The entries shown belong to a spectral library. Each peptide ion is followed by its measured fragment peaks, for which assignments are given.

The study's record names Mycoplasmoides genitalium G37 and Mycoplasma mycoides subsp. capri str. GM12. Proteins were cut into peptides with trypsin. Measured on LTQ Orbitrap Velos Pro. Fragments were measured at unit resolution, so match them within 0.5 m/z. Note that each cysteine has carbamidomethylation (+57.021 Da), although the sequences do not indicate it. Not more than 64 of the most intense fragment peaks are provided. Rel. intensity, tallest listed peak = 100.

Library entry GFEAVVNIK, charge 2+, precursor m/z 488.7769
177.00; 16
177.08; 17 a2
205.00; 21
205.09; 27 b2
334.09; 19 b3
334.17; 16
374.17; 33
374.26; 37 y3
374.34; 20
405.09; 27
405.17; 35 b4
405.26; 20
470.26; 26
470.34; 24
473.26; 76
473.34; 86 y4
473.43; 49
473.51; 17
504.18; 38
504.26; 53 b5
504.34; 34
565.68; 22
566.01; 23
566.34; 17
572.26; 21
572.34; 48
572.43; 57 y5
572.51; 34
603.26; 30
603.34; 34 b6
603.43; 21
611.18; 31
611.26; 42
611.35; 43
611.43; 27
643.35; 45
643.43; 78 y6
643.51; 71
643.60; 37
724.35; 29
724.43; 20
740.35; 15
740.43; 26
740.51; 22
747.17; 20
754.34; 18
754.50; 15 y7-H2O
772.35; 57
772.43; 64
772.52; 100 y7
772.60; 52
772.68; 38
825.51; 19
853.34; 26
853.52; 39
945.34; 42
953.52; 26
958.34; 22
958.51; 38
958.68; 29
1130.18; 42
1130.51; 21
1130.85; 27
1285.52; 24
Confidence: 99%

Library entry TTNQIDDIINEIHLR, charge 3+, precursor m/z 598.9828
203.13; 3 b2
383.20; 6
400.28; 4
425.34; 5 y3
445.19; 3
453.94; 2
504.50; 5 y8^2
511.35; 2
520.23; 5
521.78; 3
522.58; 4
526.21; 2
531.65; 10
532.44; 3
538.52; 5 y4
539.55; 4
554.34; 17
555.44; 6
558.11; 3
559.71; 2
563.03; 3
564.14; 3
565.41; 4
566.69; 2
568.05; 3
568.95; 2
572.61; 4
578.54; 63
580.36; 62
581.36; 31
582.44; 5
583.50; 4
586.77; 7
587.66; 13
619.52; 14 y10^2
630.58; 2
660.54; 3
667.14; 3
676.06; 19 y11^2
677.00; 4
717.46; 2
718.53; 3
730.71; 5
731.71; 4
732.65; 5
738.26; 3
740.09; 14 y12^2
751.55; 4
775.56; 4
781.65; 4 y6
782.61; 2 y6 iso1
788.69; 7
789.74; 3
795.74; 4
797.23; 100 y13^2
798.07; 13
832.57; 4
838.67; 3
847.71; 3 y14^2
849.62; 2
850.65; 2
852.89; 5
888.69; 3
945.72; 3
Confidence: 99%

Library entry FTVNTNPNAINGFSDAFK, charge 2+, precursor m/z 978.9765
567.26; 5 y5
642.18; 6
642.26; 8
642.34; 9
642.43; 7
659.26; 11
659.34; 18 b6-H2O
659.43; 14
659.51; 9
677.26; 8
677.34; 10 b6
677.43; 7
771.35; 9
771.43; 10 y7
771.51; 7
885.27; 11
885.35; 21
885.43; 27 y8
885.52; 22
885.60; 14
885.68; 7
942.43; 6
942.52; 7 b9-NH3
953.43; 7
953.52; 8
998.43; 6
998.52; 12
998.60; 12 y9
998.68; 8
1054.52; 7 b10-H2O
1054.60; 6
1069.52; 6
1069.60; 9 y10
1069.69; 8
1133.67; 6
1183.61; 8
1183.69; 9 y11
1183.77; 8
1280.36; 8
1280.44; 26
1280.52; 56
1280.61; 87
1280.69; 100 y12
1280.77; 72
1280.86; 32
1280.94; 15
1281.02; 7
1394.61; 13
1394.69; 19 y13
1394.78; 19
1394.86; 16
1394.94; 11
1591.68; 8 y15-H2O
1591.85; 7
1609.86; 9 y15
1690.85; 7 y16-H2O
1921.69; 20
1921.86; 36
1922.02; 43
1922.19; 32
1922.36; 15
1922.53; 8
2525.37; 7
2787.04; 8
Confidence: 99%